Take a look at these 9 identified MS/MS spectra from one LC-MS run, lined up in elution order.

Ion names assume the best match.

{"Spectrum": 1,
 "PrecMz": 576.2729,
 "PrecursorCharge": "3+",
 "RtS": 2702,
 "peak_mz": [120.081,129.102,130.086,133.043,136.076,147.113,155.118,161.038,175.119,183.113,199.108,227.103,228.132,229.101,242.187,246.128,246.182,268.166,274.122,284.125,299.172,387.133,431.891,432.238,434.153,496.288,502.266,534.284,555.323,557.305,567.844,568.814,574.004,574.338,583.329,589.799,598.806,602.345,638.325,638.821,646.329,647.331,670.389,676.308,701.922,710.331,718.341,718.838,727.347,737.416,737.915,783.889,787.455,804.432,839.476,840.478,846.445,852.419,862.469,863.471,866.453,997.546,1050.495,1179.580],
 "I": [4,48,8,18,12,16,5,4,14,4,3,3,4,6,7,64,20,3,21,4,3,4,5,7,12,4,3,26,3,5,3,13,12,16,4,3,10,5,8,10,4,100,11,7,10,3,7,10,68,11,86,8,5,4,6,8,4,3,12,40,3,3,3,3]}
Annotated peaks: 120.081 is imm F; 133.043 is a1; 175.119 is y1; 199.108 is internal-PE-28; 227.103 is internal-PE; 246.128 is a2; 274.122 is b2; 284.125 is internal-PEG; 387.133 is internal-C(cam)PE; 431.891 is y12(3+); 432.238 is y8(2+); 434.153 is b3; 534.284 is y10(2+); 589.799 is y11-18(2+); 598.806 is y11(2+); 638.325 is y12-18(2+); 638.821 is y12-17(2+); 646.329 is y6-17; 647.331 is y12(2+); 718.341 is y13-18(2+); 718.838 is y13-17(2+); 727.347 is y13(2+); 783.889 is y14(2+); 846.445 is y8-17; 863.471 is y8; 1179.580 is y11-17
Peptide call: C(cam)LC(cam)PEGFSLSSTGRR
Estimated confidence: confident, 99%
Formula: C70H115N23O24S2; Calculated mass: 1725.7927 Da; Precursor error: +2.4 ppm; Matched intensity: 55%; Neutral mass: 1725.797 Da; Stretches of unproven order: G6-F7, S8-R14

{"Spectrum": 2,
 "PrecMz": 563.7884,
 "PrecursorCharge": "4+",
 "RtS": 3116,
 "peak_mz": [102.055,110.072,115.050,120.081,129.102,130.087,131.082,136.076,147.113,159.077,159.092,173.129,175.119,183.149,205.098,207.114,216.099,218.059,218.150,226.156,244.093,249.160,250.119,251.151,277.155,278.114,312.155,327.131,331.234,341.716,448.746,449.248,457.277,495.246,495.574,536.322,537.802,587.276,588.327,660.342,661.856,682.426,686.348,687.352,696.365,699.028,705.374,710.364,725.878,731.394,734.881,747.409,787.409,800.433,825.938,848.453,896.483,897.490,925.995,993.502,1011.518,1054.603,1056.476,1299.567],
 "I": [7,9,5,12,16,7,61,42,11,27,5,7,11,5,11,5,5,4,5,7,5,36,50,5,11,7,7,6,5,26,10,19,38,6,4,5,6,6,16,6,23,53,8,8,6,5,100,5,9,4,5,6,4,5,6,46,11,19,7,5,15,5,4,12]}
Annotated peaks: 102.055 is imm E; 110.072 is imm H; 129.102 is y1-18; 130.087 is y1-17; 131.082 is a2; 147.113 is y1; 159.077 is b2; 216.099 is b3; 244.093 is internal-GGE; 341.716 is y6(2+); 457.277 is y4; 536.322 is internal-PKPNV; 682.426 is y6; 725.878 is y13(2+); 825.938 is y15(2+); 925.995 is y17(2+)
Peptide call: SAGGESLSLHC(cam)VSDGIPKPNVK
Estimated confidence: probable, 90%
Formula: C95H158N28O33S; Calculated mass: 2251.1267 Da; Precursor error: -1.0 ppm; Matched intensity: 32%; Neutral mass: 2251.124 Da; Stretches of unproven order: S1-A2, G4-E5, S6-L7, S8-L9, H10-I16, P17-K18, P19-V21

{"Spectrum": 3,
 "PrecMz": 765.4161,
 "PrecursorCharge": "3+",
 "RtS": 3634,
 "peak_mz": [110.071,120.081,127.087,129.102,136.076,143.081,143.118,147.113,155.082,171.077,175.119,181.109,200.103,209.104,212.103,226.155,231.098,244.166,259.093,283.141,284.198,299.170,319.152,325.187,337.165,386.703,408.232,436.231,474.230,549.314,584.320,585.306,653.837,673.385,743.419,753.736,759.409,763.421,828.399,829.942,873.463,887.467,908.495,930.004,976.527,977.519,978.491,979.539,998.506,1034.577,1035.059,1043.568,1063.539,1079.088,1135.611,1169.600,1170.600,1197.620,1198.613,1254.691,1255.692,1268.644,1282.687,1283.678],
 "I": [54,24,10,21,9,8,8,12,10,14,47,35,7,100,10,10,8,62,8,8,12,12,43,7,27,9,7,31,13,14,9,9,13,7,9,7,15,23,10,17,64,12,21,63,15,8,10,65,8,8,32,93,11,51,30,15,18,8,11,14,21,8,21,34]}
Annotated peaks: 110.071 is imm H; 175.119 is y1; 181.109 is a2; 200.103 is internal-AQ; 209.104 is b2; 284.198 is internal-LGI; 299.170 is internal-AQV; 319.152 is b3-18; 337.165 is b3; 436.231 is b4; 549.314 is b5; 759.409 is prec-18(3+); 828.399 is y7-17; 829.942 is y16(2+); 873.463 is y17(2+); 930.004 is y18(2+); 979.539 is y19(2+); 998.506 is y9-17; 1035.059 is y20-17(2+); 1043.568 is y20(2+); 1079.088 is y21(2+); 1198.613 is y11-17
Peptide call: HAQVISSSGIVSLGIGDRNIDR
Estimated confidence: probable, 90%
Formula: C96H164N32O33; Calculated mass: 2293.2139 Da; Precursor error: +5.5 ppm; Matched intensity: 58%; Neutral mass: 2293.226 Da; Stretches of unproven order: S7-D21

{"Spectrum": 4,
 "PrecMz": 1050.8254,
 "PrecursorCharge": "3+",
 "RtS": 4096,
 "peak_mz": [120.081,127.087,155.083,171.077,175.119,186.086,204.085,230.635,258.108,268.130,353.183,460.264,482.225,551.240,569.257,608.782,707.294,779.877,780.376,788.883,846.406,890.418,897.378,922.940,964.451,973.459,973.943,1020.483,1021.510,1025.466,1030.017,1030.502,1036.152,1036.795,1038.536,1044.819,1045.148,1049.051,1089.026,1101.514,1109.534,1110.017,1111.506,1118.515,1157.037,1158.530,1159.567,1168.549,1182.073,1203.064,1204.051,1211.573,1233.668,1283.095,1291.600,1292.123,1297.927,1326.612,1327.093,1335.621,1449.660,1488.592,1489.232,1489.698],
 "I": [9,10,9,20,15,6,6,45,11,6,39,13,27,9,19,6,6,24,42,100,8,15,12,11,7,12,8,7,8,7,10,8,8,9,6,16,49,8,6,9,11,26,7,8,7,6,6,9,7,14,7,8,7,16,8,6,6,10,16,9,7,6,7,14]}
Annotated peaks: 120.081 is imm F; 175.119 is y1; 230.635 is y3(2+); 258.108 is internal-QE; 353.183 is b3; 460.264 is y3; 482.225 is b4; 569.257 is b5; 608.782 is y9(2+); 779.877 is y12-18(2+); 780.376 is y12-17(2+); 788.883 is y12(2+); 897.378 is b8-18; 922.940 is y15-17(2+); 973.459 is y16-17(2+); 1044.819 is prec-18(3+); 1045.148 is prec-17(3+); 1109.534 is y18-18(2+); 1110.017 is y18-17(2+); 1203.064 is y20-17(2+); 1211.573 is y20(2+); 1283.095 is y21-17(2+); 1291.600 is y21(2+); 1326.612 is y22-17(2+)
Peptide call: (pyro)-QLQESC(cam)SVC(cam)LTGLDGFRQQQQEDRER
Estimated confidence: probable, 90%
Formula: C127H204N42O48S2; Calculated mass: 3149.4255 Da; Precursor error: +9.2 ppm; Matched intensity: 62%; Neutral mass: 3149.454 Da; Stretches of unproven order: Q1-Q3, S7-D14, G15-R17, Q18-D23, R24-E25

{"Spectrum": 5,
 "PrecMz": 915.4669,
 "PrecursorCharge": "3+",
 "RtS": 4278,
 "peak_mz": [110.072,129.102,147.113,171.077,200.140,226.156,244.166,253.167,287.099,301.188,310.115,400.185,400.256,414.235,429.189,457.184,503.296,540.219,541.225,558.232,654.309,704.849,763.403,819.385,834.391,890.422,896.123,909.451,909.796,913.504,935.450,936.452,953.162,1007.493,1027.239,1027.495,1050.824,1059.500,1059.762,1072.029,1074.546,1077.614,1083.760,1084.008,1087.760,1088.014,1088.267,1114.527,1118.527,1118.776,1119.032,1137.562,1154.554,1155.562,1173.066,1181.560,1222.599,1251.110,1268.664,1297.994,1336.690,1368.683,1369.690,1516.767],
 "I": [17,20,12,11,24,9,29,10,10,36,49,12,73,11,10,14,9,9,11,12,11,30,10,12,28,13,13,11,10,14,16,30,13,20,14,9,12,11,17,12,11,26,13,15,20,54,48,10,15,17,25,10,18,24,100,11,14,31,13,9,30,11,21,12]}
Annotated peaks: 129.102 is y1-18; 147.113 is y1; 226.156 is y2-18; 244.166 is y2; 253.167 is b2-17; 301.188 is y3; 400.256 is y4; 704.849 is y12(2+); 834.391 is y15(2+); 909.451 is prec-18(3+); 909.796 is prec-17(3+); 1072.029 is b19(2+); 1077.614 is b10; 1173.066 is b21(2+); 1181.560 is y22(2+); 1222.599 is b22(2+); 1251.110 is b23(2+); 1336.690 is b13
Peptide call: LRLPQVSPADSGDYVC(cam)RVESDVGPK
Estimated confidence: probable, 90%
Formula: C117H190N34O40S; Calculated mass: 2743.3599 Da; Precursor error: +6.9 ppm; Matched intensity: 39%; Neutral mass: 2743.379 Da; Stretches of unproven order: L1-L3, P4-D10, S11-D13, Y14-E19, S20-D21

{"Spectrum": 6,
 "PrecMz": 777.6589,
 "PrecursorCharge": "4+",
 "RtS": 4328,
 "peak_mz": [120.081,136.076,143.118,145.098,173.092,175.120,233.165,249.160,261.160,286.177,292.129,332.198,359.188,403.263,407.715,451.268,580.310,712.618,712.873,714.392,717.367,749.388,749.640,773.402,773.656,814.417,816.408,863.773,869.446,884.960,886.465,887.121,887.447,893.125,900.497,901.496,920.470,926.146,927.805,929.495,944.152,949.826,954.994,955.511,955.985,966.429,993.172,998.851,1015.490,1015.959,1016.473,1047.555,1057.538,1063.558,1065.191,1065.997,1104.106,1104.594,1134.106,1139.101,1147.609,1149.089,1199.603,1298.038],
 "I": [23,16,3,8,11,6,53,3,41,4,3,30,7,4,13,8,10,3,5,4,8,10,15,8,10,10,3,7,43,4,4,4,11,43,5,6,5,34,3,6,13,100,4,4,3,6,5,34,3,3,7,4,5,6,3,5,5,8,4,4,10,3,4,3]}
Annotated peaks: 120.081 is imm F; 136.076 is imm Y; 175.120 is y1; 233.165 is a2; 261.160 is b2; 332.198 is b3; 359.188 is y5(2+); 407.715 is y6(2+); 451.268 is y3; 580.310 is y4; 712.618 is y25(4+); 712.873 is y25(4+) M+1; 717.367 is y5; 749.388 is y26(4+); 749.640 is y26(4+) M+1; 773.402 is prec-17(4+); 773.656 is prec-17(4+) M+1; 814.417 is y6; 869.446 is y22(3+); 884.960 is y15(2+); 886.465 is b24(3+); 893.125 is y23(3+); 926.146 is y24(3+); 949.826 is y25(3+); 998.851 is y26(3+); 1015.490 is y8; 1139.101 is b21-17(2+); 1147.609 is b21(2+)
Peptide call: LFAVAPNRNLNEQGLRDIANSPHELYR
Estimated confidence: confident, 99%
Formula: C136H215N43O41; Calculated mass: 3106.6061 Da; Precursor error: +0.1 ppm; Matched intensity: 75%; Neutral mass: 3106.606 Da; Stretches of unproven order: P6-E12, Q13-A19, N20-S21, L25-Y26

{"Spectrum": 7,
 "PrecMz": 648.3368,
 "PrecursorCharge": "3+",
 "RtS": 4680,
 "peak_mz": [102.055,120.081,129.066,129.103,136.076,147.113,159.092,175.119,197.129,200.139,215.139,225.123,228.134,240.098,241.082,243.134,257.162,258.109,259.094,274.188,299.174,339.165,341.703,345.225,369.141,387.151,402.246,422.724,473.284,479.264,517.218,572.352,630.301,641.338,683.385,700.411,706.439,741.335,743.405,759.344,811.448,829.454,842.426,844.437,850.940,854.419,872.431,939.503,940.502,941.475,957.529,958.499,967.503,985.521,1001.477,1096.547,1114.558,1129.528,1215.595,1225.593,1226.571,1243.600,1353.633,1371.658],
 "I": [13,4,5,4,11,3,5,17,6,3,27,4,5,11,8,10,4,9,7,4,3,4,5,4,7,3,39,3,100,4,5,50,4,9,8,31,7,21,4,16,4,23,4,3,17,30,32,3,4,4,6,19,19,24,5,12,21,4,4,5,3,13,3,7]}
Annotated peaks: 102.055 is a1; 129.066 is internal-AG; 175.119 is y1; 200.139 is internal-QV-28; 215.139 is a2; 225.123 is b2-18; 228.134 is internal-QV; 240.098 is internal-EQ-18; 241.082 is internal-EE-18; 243.134 is b2; 257.162 is y2-17; 258.109 is internal-EQ; 259.094 is internal-EE; 274.188 is y2; 299.174 is internal-QVA; 339.165 is b4-18; 345.225 is y3; 369.141 is internal-EEQ-18; 387.151 is internal-EEQ; 402.246 is y4; 473.284 is y5; 572.352 is y6; 641.338 is y12-18(2+); 683.385 is y7-17; 700.411 is y7; 741.335 is b7-18; 759.344 is b7; 811.448 is y8-18; 829.454 is y8; 842.426 is y16-17(2+); 844.437 is a8; 850.940 is y16(2+); 854.419 is b8-18; 872.431 is b8; 941.475 is y9-17; 958.499 is y9; 967.503 is b9-18; 985.521 is b9; 1096.547 is b10-18; 1114.558 is b10; 1225.593 is b11-18; 1226.571 is b11-17; 1243.600 is b11; 1371.658 is b12
Peptide call: ELGGRMDLLEEQVAGAVR
Estimated confidence: confident, 99%
Formula: C81H139N25O28S; Calculated mass: 1941.9942 Da; Precursor error: -2.9 ppm; Matched intensity: 88%; Neutral mass: 1941.989 Da; Stretches of unproven order: E1-L2, G3-D7

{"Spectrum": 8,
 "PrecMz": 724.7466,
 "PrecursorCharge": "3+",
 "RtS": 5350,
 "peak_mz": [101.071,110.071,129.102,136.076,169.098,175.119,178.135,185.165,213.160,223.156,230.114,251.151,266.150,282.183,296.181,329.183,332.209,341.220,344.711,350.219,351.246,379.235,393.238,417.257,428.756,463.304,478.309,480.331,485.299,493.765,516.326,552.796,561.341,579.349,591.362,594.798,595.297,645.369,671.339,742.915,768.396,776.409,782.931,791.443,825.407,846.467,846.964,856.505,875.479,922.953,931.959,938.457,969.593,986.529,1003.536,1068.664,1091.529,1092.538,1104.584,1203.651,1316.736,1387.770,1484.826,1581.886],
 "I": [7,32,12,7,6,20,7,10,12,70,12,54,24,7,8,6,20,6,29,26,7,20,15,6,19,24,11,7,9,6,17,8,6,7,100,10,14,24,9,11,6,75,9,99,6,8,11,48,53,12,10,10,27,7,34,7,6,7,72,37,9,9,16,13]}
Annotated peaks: 101.071 is imm Q; 110.071 is imm H; 169.098 is internal-PA; 175.119 is y1; 185.165 is internal-IV-28; 213.160 is internal-IV; 223.156 is a2; 230.114 is internal-TQ; 251.151 is b2; 266.150 is internal-PPA; 282.183 is internal-PAI; 296.181 is b5(2+); 329.183 is internal-VTQ; 332.209 is b3-18; 341.220 is internal-VLQ; 344.711 is b6(2+); 350.219 is b3; 379.235 is internal-PPAI; 393.238 is b7(2+); 417.257 is y3; 428.756 is b8(2+); 463.304 is b4; 485.299 is b9(2+); 516.326 is y4; 552.796 is y9(2+); 579.349 is internal-PPAIVT; 591.362 is b5; 645.369 is y5; 742.915 is y13(2+); 776.409 is y6; 782.931 is y14-17(2+); 791.443 is y14(2+); 846.467 is y15-18(2+); 846.964 is y15-17(2+); 856.505 is b8; 875.479 is y7; 969.593 is b9; 1003.536 is y8; 1068.664 is b10; 1104.584 is y9; 1203.651 is y10; 1316.736 is y11; 1387.770 is y12; 1484.826 is y13; 1581.886 is y14
Peptide call: HIVLQPPAIVTQVMEVNKR
Estimated confidence: confident, 99%
Formula: C97H166N28O26S; Calculated mass: 2171.2249 Da; Precursor error: -3.2 ppm; Matched intensity: 88%; Neutral mass: 2171.218 Da; Stretches of unproven order: H1-I2, N17-K18

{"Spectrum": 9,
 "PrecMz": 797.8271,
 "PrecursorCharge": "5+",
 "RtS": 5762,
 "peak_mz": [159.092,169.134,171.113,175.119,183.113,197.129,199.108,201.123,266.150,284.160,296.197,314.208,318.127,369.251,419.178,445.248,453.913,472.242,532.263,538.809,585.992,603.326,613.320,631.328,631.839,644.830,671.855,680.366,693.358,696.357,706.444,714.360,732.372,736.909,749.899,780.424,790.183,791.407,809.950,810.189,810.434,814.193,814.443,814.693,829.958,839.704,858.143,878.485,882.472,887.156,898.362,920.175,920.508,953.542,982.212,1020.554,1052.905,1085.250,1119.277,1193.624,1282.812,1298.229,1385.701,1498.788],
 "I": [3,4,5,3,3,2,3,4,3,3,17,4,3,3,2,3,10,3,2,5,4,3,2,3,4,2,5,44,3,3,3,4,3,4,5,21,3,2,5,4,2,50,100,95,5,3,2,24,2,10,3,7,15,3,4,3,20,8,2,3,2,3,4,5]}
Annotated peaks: 159.092 is imm W; 175.119 is y1; 183.113 is b2-18; 201.123 is b2; 266.150 is internal-PVS-18; 284.160 is internal-PVS; 296.197 is b3-18; 314.208 is b3; 419.178 is internal-MWT; 445.248 is b4; 453.913 is y12(3+); 532.263 is internal-TIMW; 538.809 is y9(2+); 585.992 is y16(3+); 603.326 is y10(2+); 613.320 is b5-18; 631.328 is b5; 631.839 is y11(2+); 671.855 is y12-17(2+); 680.366 is y12(2+); 714.360 is b6-18; 732.372 is b6; 736.909 is y13(2+); 780.424 is y14(2+); 829.958 is y15(2+); 858.143 is y23(3+); 878.485 is y16(2+); 887.156 is y24(3+); 920.175 is y25(3+); 920.508 is y25(3+) M+1; 982.212 is y27(3+); 1020.554 is y28(3+); 1052.905 is y29(3+); 1085.250 is y30(3+)
Peptide call: VTIMWTPPDSVVSGYRVEVLPVSLPGEHGQRLPVNR
Estimated confidence: confident, 99%
Formula: C179H286N50O51S; Calculated mass: 3984.1044 Da; Precursor error: -1.3 ppm; Matched intensity: 44%; Neutral mass: 3984.099 Da; Stretches of unproven order: V1-T2, S10-V11, G14-L20, H28-N35

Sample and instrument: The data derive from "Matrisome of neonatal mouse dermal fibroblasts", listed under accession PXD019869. Sample source (organism): Mus musculus. The study compares the protein composition of extracellular matrices deposited in vitro by neonatal mouse dermal fibroblasts from wild-type, Spag17 heterozygous and Spag17 knockout mice. Cell-derived matrices were decellularized and analysed by label-free LC-MS/MS proteomics. Sample conditions: material: extracellular matrix deposited by neonatal dermal fibroblasts; genotype: wild type; extract: decellularized matrix, urea solubilized, deglycosylated, Lys-C/trypsin digest. The digesting enzyme was trypsin. Spectrometer: LTQ Orbitrap Velos.